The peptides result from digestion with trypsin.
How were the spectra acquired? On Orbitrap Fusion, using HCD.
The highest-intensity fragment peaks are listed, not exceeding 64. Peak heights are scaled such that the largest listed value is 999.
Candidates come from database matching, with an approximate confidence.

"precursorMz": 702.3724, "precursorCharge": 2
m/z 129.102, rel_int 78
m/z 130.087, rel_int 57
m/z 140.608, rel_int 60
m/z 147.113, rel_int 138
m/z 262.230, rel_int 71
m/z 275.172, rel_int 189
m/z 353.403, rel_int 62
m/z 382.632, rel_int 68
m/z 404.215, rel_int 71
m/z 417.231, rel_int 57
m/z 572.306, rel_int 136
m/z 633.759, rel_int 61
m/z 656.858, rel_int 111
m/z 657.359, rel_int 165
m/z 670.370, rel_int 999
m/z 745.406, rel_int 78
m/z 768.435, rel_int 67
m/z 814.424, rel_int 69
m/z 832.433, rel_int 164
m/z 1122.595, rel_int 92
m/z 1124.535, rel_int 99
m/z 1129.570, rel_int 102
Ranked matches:
1. M(ox)RLNTLSPAEGAK | 0.99
Mods: oxidation on M1
Calculated monoisotopic mass: 1402.7238 Da
Cleavages seen: 6 of 12
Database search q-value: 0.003
Observed mass: 1402.730 Da
Residues whose order the peaks leave open: M1-L3, N4-L6, P8-A9, G11-A12
Explained peaks: parent-CH4SO++ (670.370), y3 (275.172), b7 (832.433), y1 (147.113), y6 (572.306), b10 (1129.570), b11-CH4SO (1122.595), b6 (745.406), y1-H2O (129.102), y4 (404.215), b7-H2O (814.424), b7-CH4SO (768.435), b3 (417.231), y1-NH3 (130.087)